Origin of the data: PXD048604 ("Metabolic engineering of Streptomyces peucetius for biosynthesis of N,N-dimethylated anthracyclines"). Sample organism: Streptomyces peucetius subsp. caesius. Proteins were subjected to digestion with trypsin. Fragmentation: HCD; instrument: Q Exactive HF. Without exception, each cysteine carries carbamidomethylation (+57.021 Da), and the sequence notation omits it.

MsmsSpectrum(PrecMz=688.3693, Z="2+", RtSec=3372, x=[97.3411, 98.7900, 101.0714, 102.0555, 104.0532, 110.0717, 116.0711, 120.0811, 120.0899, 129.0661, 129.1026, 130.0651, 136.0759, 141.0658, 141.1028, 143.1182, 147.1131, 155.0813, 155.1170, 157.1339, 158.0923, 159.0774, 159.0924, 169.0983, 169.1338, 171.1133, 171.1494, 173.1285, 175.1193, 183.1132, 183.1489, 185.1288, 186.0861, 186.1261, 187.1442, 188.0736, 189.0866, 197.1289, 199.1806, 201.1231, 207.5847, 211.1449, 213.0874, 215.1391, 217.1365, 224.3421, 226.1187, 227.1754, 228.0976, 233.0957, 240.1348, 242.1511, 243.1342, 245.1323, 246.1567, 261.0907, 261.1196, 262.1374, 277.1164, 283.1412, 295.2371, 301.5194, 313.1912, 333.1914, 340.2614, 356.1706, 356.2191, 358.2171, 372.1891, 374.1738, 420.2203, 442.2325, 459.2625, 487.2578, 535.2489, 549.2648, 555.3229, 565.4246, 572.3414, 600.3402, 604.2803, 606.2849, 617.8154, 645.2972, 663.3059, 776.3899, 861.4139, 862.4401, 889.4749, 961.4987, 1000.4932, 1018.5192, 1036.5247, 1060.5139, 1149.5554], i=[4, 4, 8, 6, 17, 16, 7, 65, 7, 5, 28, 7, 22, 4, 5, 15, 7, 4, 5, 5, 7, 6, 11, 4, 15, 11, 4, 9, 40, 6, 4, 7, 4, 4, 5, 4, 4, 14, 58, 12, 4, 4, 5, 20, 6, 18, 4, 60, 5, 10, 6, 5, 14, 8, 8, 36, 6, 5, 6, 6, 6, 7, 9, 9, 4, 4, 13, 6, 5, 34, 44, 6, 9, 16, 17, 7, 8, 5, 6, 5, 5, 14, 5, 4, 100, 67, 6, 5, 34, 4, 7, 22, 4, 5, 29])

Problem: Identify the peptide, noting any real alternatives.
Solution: LLMELLGADSSAR [high, 99%]

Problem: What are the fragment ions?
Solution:
mz,ion
101.0714,internal GA-CO
102.0555,imm. E
104.0532,imm. M
129.0661,internal GA
141.0658,internal SA-H2O
143.1182,internal LG-CO
158.0923,y1-NH3
159.0774,internal SA
171.1133,internal LG
175.1193,y1
199.1806,a2
215.1391,internal EL-CO
217.1365,internal LM-CO
227.1754,b2
233.0957,internal ME-CO
242.1511,internal LGA
243.1342,internal EL
245.1323,internal LM
246.1567,y2
261.0907,internal ME
333.1914,y3
356.2191,internal ELL
358.2171,b3
374.1738,internal LME
420.2203,y4
459.2625,a4
487.2578,b4
535.2489,y5
600.3402,b5
606.2849,y6
645.2972,y7-H2O
663.3059,y7
776.3899,y8
889.4749,y9
1018.5192,y10
1149.5554,y11

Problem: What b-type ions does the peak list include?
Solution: b2, b3, b4 and b5.